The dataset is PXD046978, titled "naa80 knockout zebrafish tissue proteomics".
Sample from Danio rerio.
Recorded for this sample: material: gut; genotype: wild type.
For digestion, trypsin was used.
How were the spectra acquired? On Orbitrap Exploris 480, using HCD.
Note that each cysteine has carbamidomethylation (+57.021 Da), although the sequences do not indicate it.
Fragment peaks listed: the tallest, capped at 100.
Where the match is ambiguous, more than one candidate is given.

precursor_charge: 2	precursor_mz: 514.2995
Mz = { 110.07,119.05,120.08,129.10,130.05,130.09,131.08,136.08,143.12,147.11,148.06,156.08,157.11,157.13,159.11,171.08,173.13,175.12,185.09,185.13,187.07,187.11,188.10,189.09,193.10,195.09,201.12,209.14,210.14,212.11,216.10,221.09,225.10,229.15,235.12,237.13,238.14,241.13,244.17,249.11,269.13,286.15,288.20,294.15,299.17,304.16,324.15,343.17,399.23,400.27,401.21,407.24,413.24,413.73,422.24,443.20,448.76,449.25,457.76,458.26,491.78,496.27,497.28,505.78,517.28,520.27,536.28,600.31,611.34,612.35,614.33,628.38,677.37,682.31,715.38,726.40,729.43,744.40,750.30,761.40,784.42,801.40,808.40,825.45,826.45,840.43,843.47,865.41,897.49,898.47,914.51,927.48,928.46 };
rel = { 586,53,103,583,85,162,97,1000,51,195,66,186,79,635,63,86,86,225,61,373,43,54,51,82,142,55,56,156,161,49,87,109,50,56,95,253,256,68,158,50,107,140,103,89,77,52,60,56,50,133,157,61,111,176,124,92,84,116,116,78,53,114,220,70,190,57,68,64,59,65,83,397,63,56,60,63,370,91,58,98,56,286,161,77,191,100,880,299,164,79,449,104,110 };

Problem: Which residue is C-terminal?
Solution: That is lysine (K).

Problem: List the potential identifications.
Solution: LANTDIRPK
Conf.: 99%

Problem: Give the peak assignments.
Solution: 843.47 y7, 157.13 a2, 129.10 y1-18, 914.51 y8, 628.38 y5, 185.13 b2, 729.43 y6, 147.11 y1, 826.45 y7-17, 413.73 y7-17^2, 897.49 y8-17, 130.09 y1-17, 244.17 y2, 400.27 y3, 422.24 y7^2, 457.76 y8^2, 449.25 y8-17^2, 413.24 y7-18^2, 448.76 y8-18^2, 299.17 b3, 825.45 y7-18, 505.78 p-17^2